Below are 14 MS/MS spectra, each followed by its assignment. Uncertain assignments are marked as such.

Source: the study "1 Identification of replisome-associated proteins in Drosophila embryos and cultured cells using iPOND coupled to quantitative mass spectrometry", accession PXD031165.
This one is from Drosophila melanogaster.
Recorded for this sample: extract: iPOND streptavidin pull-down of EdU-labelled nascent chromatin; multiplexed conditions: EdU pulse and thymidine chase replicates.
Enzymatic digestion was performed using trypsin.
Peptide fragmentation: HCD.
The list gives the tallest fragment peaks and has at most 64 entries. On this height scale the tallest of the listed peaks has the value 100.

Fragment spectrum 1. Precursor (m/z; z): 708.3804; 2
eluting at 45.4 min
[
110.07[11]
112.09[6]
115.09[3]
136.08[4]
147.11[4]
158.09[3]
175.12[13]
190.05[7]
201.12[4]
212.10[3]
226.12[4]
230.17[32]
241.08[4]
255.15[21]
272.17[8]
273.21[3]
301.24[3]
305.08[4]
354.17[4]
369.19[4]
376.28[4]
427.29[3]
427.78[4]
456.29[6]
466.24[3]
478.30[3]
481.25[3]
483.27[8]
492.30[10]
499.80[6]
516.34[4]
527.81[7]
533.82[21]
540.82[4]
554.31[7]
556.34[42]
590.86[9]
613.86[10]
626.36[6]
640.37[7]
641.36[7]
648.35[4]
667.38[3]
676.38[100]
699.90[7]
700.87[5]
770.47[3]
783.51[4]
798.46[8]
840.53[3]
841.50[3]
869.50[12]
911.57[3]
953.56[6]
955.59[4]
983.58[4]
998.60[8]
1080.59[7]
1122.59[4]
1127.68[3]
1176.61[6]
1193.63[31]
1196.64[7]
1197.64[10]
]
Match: [+42.0106]-M[+15.9949]DISK[+229.1629]APNPR
Conf.: 98%
Assignments: precursor-CH4SO++ 676.38, y8++ 556.34, cleaved tag 230.17, y2-NH3 255.15, y1 175.12, b6-CH4SO 869.50, y9++ 613.86, y7 998.60, y2 272.17, b5-CH4SO 798.46, y4 483.27, y5 554.31, b8-CH4SO 1080.59, b1 190.05, R-NH3 immonium 112.09, y6++ 456.29, y7++ 499.80, y3-NH3 369.19, b3-CH4SO 354.17, b2 305.08, b2-CH4SO 241.08, internal-SK[+229.1629]A 516.34, y1-NH3 158.09, y4-NH3 466.24, y6 911.57

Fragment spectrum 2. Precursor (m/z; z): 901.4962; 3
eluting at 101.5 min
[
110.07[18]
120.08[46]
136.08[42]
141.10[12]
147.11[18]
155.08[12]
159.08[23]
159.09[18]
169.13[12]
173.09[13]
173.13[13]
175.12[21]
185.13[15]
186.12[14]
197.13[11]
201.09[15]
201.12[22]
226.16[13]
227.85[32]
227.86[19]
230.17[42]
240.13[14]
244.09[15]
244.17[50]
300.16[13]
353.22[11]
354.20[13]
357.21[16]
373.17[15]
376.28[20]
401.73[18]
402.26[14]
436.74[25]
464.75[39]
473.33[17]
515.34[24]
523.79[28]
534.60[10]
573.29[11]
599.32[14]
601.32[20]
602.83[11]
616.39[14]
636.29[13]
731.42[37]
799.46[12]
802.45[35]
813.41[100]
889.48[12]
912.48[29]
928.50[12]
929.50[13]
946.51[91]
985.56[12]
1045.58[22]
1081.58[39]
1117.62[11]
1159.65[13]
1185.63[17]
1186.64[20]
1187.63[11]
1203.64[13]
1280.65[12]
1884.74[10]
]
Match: none found

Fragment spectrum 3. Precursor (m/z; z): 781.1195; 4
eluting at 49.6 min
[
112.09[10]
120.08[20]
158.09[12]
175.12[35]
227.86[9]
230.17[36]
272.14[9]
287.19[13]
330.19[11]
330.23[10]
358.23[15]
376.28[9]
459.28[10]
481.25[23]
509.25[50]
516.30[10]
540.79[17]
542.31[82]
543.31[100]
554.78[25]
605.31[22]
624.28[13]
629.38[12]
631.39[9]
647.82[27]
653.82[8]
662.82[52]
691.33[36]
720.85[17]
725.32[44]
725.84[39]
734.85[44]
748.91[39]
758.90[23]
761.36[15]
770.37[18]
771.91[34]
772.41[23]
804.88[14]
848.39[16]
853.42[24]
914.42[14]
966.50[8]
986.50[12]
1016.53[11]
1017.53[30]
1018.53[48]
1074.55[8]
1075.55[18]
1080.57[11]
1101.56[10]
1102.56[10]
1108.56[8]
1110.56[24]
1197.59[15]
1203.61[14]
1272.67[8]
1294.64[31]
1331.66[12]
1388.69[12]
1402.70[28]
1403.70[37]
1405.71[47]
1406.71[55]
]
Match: none found

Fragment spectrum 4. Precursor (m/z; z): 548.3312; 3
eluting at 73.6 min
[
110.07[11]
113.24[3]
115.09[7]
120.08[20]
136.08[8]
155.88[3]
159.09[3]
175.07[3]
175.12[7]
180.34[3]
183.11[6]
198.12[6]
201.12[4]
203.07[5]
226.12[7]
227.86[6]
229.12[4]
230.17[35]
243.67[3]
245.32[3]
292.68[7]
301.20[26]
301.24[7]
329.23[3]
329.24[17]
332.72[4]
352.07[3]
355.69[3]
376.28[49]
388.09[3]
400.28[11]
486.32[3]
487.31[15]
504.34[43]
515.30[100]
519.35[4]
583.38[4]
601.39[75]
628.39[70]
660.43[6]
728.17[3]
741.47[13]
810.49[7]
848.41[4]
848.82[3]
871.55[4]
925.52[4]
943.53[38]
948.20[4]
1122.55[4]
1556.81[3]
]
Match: [+229.1629]-VADLLSDVPQK[+229.1629]
Conf.: 99%
Assignments: b3 515.30, y3 601.39, b4 628.39, y1 376.28, y2 504.34, b7 943.53, cleaved tag 230.17, y3++ 301.20, b1 329.24, a3 487.31, b5 741.47, b2 400.28, internal-PQ 226.12, y3-NH3++ 292.68, b6-H2O 810.49, a1 301.24, internal-PQ-CO 198.12, internal-LS-H2O 183.11, internal-SD 203.07, b7-H2O 925.52, internal-DL 229.12, internal-LS 201.12, y3-H2O 583.38, internal-SD-CO 175.07, y2-H2O 486.32

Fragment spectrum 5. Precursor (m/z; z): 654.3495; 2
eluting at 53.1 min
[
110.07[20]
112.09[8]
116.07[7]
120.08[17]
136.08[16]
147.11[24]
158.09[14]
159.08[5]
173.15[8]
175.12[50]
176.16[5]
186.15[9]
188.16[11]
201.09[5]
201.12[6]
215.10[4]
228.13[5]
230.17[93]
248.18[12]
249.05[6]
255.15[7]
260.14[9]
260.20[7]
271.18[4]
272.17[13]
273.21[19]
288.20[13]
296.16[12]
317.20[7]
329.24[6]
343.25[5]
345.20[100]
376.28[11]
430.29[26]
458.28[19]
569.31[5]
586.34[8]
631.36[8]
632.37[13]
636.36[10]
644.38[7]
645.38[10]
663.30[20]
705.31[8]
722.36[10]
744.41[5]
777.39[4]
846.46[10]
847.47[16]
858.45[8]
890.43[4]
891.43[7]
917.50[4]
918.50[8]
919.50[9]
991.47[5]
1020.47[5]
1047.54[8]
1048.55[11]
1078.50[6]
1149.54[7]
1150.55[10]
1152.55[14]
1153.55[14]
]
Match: [+229.1629]-LQDSANFQR
Conf.: 70%
Assignments: cleaved tag 230.17, y1 175.12, F immonium 120.08, y1-NH3 158.09, y6 722.36, b6 858.45, b3 586.34, R-NH3 immonium 112.09, b1 343.25, b3-NH3 569.31, b5 744.41

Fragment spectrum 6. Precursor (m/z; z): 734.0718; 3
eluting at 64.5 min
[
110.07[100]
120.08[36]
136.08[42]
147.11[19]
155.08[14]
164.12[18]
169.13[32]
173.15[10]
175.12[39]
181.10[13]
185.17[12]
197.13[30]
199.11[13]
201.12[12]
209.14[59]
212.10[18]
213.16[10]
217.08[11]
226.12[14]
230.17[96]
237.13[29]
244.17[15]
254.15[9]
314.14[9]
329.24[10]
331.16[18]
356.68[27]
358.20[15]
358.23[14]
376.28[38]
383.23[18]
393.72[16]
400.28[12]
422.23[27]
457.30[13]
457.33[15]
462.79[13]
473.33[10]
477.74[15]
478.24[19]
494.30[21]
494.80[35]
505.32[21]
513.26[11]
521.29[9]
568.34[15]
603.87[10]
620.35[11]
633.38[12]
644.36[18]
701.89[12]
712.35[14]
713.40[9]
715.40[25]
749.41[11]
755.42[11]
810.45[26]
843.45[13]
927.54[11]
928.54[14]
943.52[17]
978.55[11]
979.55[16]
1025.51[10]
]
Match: [+229.1629]-VQGSNATVLYIDYGNK[+229.1629]
Conf.: 30%
Assignments: cleaved tag 230.17, Y immonium 136.08, y1 376.28, b5 715.40, b2 457.30, b1 329.24

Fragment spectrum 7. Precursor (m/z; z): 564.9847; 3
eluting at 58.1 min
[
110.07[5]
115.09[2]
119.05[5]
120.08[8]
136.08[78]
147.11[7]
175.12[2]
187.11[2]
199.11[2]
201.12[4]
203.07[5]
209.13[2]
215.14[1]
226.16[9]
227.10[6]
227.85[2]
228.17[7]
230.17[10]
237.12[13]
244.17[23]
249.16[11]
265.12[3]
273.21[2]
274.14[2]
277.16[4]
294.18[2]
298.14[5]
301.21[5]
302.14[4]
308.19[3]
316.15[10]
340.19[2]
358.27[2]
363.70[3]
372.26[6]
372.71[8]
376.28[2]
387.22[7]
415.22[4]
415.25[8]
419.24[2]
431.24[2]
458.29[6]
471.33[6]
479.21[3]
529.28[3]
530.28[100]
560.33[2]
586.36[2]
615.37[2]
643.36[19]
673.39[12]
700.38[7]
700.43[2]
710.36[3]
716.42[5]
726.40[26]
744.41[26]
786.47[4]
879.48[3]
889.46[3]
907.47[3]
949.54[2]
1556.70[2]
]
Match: unassigned

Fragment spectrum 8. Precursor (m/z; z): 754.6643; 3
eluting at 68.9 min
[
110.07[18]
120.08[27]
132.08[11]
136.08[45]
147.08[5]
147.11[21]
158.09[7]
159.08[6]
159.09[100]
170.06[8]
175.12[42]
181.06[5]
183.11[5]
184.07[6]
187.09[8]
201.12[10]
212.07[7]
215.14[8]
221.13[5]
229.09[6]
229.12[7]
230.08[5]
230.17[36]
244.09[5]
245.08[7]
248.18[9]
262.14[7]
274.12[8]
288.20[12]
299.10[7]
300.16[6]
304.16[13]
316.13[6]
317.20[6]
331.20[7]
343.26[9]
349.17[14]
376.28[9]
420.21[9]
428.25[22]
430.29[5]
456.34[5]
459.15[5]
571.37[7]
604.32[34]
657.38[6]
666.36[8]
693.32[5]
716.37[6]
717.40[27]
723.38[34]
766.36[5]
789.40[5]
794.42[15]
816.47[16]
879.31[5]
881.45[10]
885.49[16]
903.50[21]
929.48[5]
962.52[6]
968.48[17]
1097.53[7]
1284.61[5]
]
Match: no peptide assigned

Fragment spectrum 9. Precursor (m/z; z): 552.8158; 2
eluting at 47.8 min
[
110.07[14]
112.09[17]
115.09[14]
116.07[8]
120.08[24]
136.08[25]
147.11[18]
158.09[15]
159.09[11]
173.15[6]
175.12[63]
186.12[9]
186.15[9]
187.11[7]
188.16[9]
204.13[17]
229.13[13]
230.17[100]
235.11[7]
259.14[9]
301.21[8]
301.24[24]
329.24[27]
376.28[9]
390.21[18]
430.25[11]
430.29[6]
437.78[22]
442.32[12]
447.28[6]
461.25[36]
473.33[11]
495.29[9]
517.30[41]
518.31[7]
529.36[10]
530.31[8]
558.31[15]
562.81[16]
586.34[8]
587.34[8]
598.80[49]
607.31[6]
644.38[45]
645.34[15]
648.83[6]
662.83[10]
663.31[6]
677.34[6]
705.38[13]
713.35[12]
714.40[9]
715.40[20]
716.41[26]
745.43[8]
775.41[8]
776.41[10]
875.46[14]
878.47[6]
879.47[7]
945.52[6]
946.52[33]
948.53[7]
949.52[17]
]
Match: [+229.1629]-VLSDTNRA
Conf.: 65%
Assignments: cleaved tag 230.17, b4 644.38, y4 461.25, b1 329.24, a1 301.24, R-NH3 immonium 112.09, y2-NH3 229.13, b2 442.32, b3 529.36, b5 745.43, y6 663.31

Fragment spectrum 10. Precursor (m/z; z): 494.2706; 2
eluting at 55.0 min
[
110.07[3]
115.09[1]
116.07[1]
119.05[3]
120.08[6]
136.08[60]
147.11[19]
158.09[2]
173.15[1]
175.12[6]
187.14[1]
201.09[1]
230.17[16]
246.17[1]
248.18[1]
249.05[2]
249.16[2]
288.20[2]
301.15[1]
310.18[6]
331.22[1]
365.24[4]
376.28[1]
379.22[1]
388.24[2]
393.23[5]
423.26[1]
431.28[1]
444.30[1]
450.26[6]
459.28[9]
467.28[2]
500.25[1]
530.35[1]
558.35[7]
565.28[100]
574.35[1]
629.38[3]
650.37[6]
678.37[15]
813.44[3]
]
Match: no peptide assigned

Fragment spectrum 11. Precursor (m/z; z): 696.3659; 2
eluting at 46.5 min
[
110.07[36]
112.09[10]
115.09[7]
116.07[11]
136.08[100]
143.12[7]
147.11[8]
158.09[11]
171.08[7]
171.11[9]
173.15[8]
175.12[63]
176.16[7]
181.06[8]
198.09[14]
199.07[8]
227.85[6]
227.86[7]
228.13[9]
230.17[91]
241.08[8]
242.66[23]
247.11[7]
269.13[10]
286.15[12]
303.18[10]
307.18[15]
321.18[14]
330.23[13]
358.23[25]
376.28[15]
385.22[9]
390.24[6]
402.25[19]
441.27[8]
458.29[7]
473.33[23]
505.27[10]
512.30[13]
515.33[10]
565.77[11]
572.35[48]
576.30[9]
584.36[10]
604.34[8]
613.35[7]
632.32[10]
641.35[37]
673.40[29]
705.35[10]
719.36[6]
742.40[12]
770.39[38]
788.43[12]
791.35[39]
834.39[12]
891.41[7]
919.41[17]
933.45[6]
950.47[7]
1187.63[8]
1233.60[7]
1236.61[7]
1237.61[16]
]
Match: [+229.1629]-GMEEDQPK[+229.1629]
Conf.: 35%
Assignments: cleaved tag 230.17, b5 791.35, y2 473.33, b6 919.41, y1 376.28, y3-NH3 584.36, a6 891.41, a2 390.24

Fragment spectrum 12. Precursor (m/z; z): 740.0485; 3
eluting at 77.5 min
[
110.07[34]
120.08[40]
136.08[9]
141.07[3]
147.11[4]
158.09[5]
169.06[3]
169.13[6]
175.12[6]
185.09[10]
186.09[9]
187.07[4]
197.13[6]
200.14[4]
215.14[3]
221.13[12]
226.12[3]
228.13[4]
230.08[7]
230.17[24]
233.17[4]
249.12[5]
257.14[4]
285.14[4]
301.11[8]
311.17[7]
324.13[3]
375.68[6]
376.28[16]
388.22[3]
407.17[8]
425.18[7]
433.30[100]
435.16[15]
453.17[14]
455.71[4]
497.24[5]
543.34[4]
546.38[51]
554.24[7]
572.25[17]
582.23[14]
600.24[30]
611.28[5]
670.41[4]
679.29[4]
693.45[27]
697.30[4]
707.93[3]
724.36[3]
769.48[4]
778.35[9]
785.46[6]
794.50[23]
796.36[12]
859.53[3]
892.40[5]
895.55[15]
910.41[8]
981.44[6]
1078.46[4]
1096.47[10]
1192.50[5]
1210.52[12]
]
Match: no peptide assigned

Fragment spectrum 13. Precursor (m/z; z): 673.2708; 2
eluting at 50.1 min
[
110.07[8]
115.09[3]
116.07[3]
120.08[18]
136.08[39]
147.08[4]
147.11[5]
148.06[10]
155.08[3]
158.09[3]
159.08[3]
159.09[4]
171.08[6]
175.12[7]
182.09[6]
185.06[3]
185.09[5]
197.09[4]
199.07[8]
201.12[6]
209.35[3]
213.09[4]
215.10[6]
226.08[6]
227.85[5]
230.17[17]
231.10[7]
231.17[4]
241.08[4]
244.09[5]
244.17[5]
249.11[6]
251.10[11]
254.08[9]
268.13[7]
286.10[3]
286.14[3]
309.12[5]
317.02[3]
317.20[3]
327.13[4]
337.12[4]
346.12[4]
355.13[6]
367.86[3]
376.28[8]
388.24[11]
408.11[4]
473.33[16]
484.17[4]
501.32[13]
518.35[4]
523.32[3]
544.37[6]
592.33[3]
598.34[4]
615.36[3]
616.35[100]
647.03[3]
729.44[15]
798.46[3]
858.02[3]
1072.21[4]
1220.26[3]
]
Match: no reliable match

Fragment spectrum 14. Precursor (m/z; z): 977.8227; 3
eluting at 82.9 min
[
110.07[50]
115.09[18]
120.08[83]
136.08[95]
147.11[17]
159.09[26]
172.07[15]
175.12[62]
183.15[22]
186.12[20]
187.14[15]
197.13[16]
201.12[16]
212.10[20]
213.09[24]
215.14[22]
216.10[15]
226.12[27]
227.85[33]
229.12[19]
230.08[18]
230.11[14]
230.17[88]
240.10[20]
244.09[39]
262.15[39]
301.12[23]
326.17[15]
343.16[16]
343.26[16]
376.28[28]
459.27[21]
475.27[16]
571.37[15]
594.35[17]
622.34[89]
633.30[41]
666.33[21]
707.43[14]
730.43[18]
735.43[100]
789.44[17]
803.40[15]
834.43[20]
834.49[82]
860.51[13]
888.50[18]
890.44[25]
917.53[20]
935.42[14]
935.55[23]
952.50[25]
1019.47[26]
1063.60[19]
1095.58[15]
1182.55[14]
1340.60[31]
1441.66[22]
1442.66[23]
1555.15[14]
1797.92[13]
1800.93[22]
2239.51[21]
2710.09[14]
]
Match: none found